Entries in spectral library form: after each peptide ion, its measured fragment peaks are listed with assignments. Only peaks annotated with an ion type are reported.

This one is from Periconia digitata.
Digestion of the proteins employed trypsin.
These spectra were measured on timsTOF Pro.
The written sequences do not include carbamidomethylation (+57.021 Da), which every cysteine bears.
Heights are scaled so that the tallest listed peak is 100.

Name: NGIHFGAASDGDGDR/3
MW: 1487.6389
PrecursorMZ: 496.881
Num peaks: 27
347.161 15 y3
349.170 5 b7²⁺
405.187 4 b4-NH3
422.210 3 b4
462.186 19 y4
519.210 100 y5
541.282 6 a5
569.279 6 b5
571.743 3 b12²⁺
609.273 13 b6-NH3
616.225 14 y6-H2O
626.296 10 b6
634.238 85 y6
669.336 14 a7
678.795 8 y14-H2O²⁺
680.304 16 b7-NH3
697.338 49 b7
703.261 17 y7-H2O
721.267 61 y7
740.381 4 a8
751.335 3 b8-NH3
768.373 69 b8
774.287 6 y8-H2O
792.306 10 y8
838.380 5 b9-NH3
855.399 4 b9
902.352 4 y10-H2O
Est. probability: 0.99